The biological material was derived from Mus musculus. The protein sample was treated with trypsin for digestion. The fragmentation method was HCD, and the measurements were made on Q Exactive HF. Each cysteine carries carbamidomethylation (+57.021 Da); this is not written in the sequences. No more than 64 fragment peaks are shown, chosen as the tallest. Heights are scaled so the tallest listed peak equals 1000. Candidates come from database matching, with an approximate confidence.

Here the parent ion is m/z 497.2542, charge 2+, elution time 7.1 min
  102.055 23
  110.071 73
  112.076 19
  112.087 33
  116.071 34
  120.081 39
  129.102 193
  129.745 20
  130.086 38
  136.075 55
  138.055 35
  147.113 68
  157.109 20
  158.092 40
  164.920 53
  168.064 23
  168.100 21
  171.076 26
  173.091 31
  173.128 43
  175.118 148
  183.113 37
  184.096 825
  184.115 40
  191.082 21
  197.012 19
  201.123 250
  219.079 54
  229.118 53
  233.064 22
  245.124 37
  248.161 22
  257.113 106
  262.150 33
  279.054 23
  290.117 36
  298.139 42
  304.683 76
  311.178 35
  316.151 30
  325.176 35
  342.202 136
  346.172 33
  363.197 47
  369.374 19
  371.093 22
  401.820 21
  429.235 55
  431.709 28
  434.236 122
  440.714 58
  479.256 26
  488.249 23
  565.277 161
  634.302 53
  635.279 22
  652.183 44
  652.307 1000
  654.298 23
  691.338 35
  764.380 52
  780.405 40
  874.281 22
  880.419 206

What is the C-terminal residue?
The residue is arginine (R).

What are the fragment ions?
175.118 y_1
262.150 y_2
363.197 y_3
434.236 y_4
565.277 y_5
652.307 y_6
880.419 y_7
440.714 y_7^2
342.202 b_2
429.235 b_3
157.109 y_1-H2O
158.092 y_1-NH3
245.124 y_2-NH3
346.172 y_3-NH3
634.302 y_6-H2O
635.279 y_6-NH3
431.709 y_7-H2O^2
325.176 b_2-NH3
488.249 prec-H2O^2
173.091 int AT
219.079 int SM
290.117 int SMA
298.139 int K[Succinyl]S-H2O
316.151 int K[Succinyl]S
112.087 imm R-NH3

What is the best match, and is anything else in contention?
#1 IK[Succinyl]SMATSR, probability 99%

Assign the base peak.
m/z 652.307 is assigned as y_6, that is, the last 6 residues (SMATSR), charge 1+.

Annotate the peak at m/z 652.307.
Ion y_6 is the peak at m/z 652.307: the last 6 residues (SMATSR), charge 1+.